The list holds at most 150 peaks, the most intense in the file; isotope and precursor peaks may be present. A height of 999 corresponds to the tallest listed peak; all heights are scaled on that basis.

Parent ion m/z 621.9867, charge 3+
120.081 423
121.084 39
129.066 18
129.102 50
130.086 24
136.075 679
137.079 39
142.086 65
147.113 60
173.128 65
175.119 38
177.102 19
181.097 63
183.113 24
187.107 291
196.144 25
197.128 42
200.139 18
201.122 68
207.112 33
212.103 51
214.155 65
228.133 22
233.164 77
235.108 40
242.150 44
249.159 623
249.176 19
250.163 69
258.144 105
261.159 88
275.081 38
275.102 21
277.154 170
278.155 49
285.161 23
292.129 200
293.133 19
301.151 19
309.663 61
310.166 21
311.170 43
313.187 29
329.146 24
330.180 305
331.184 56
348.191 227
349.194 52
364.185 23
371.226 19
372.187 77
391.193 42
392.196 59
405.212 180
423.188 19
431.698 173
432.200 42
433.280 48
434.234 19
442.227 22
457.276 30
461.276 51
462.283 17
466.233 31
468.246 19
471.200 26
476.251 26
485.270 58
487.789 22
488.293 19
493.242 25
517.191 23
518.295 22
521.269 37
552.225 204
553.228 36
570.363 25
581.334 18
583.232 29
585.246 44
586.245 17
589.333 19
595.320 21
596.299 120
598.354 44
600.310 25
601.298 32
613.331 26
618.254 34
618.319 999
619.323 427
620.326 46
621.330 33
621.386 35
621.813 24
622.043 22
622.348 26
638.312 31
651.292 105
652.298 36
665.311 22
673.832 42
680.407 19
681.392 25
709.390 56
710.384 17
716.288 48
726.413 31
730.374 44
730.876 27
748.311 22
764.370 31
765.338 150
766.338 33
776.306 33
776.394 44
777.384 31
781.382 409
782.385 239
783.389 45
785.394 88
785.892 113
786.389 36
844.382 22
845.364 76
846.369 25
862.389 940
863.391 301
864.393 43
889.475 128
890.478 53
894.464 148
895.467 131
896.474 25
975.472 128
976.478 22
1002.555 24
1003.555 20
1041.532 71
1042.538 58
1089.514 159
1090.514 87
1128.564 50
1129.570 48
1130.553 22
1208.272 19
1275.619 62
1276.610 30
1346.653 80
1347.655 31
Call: IYQIAK(cm)NLPNVC(cam)NMK (75%); else anything else (25%)
Assignments: y7 (862.389), immonium Y (136.075), a2 (249.159), y7 isotope (863.391), y4 (552.225), YQ internal (292.129), b3 (405.212), y7 2+ (431.698), b2 (277.154), y9 (1089.514), y6 (765.338), y8 (975.472), b7 (889.475), y13-NH3 2+ (785.892), y5 (651.292), AK(cm) internal (258.144), b13-NH3 2+ (785.394), y9 isotope (1090.514), y11 (1346.653), AK(cm)N internal (372.187), y7-NH3 (845.364), a2 isotope (250.163), QI-CO internal (214.155), y10 (1275.619), y1 (147.113), y3 (392.196), IAK(cm)N internal (485.270), b7 isotope (890.478), PN internal (212.103), y1-H2O (129.102), b2 isotope (278.155), PNVC(cam)NM internal (716.288), QI internal (242.150), y12 2+ (730.374), PNVC(cam)N internal (585.246), y7 2nd isotope (864.393), PNV internal (311.170), y11 2+ (673.832), y7 2+ isotope (432.200), immonium Y isotope (137.079), C(cam)N internal (275.081), y5 isotope (652.298), y13-NH3 2+ isotope (786.389), y4 isotope (553.228), y6 isotope (766.338), y10 2+ (638.312), y11 isotope (1347.655), QIA internal (313.187), y12 2+ isotope (730.876), YQIA internal (476.251), PNVC(cam) internal (471.200), y7-NH3 isotope (846.369), b8 (1002.555), y1-NH3 (130.086), NL internal (228.133), b4 (518.295), y8 isotope (976.478), y11-NH3 2+ (665.311), y6-NH3 (748.311), b8 isotope (1003.555), YQ internal isotope (293.133), IAK(cm) internal (371.226), K(cm)N internal (301.151), y7-NH3 2+ (423.188), b5 (589.333), NL-CO internal (200.139), PNVC(cam)N internal isotope (586.245)

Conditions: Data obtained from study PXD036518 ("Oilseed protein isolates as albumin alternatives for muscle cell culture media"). Recorded for this sample: organism: Brassica napus; material: rapeseed protein isolate; extract: alkaline extraction, acid precipitation, soluble at pH 7.2, ultrafiltration 3 kDa. Proteins were subjected to digestion with trypsin. Peptides were fragmented with HCD and the spectra were recorded on Orbitrap Exploris 480.